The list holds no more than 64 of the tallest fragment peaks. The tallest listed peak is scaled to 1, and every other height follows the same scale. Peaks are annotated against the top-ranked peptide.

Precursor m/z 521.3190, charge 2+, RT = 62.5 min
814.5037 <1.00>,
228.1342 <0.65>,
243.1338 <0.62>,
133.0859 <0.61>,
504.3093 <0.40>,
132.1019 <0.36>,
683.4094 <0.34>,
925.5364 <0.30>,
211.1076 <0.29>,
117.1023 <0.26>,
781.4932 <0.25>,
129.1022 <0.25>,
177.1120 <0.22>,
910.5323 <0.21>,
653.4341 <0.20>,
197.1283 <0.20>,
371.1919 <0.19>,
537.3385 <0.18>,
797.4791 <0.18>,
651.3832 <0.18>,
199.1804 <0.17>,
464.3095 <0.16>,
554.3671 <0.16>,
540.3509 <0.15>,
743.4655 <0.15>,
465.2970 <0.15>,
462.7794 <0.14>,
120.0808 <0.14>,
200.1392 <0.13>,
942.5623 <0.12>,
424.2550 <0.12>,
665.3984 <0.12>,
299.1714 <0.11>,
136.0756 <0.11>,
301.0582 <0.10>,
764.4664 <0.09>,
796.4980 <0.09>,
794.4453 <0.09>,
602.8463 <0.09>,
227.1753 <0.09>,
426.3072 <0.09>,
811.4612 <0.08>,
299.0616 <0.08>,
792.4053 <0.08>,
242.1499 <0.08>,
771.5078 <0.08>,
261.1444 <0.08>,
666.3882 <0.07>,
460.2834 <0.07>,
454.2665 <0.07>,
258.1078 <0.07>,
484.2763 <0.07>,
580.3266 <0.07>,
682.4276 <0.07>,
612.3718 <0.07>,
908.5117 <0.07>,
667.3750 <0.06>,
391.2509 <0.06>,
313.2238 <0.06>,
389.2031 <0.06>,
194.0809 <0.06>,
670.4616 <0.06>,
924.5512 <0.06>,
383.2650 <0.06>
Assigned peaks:
y1	132.1019
y2	261.1444
y3	389.2031
y6	743.4655
y7	814.5037
y8	942.5623
b2	228.1342
b3	299.1714
b5	540.3509
b6	653.4341
b7	781.4932
b7^2	391.2509
b8	910.5323
y2-H2O	243.1338
y3-H2O	371.1919
y4-H2O	484.2763
y7-H2O	796.4980
y7-NH3	797.4791
y8-H2O	924.5512
y8-NH3	925.5364
y8-H2O^2	462.7794
b2-NH3	211.1076
b7-NH3	764.4664
a2	200.1392
LL-CO internal	199.1804
LL internal	227.1753
LQ internal	242.1499
QE internal	258.1078
AKL internal	313.2238
AKLL internal	426.3072
Match: VQAKLLQEI [confident]
Molecular formula: C47H84N12O14
Intensity explained: 55%
Backbone bonds with an ion: 7 of 8
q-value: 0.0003
Organism: Homo sapiens
Order not shown by the fragments: K4-L5

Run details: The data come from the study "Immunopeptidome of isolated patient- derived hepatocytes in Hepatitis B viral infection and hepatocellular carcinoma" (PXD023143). The origin of the sample is Homo sapiens. Sample conditions: extract: HLA-I bound peptides (immunoprecipitation). The workflow contained no protease digestion step. MS2 spectra: HCD, acquired on Orbitrap Fusion Lumos.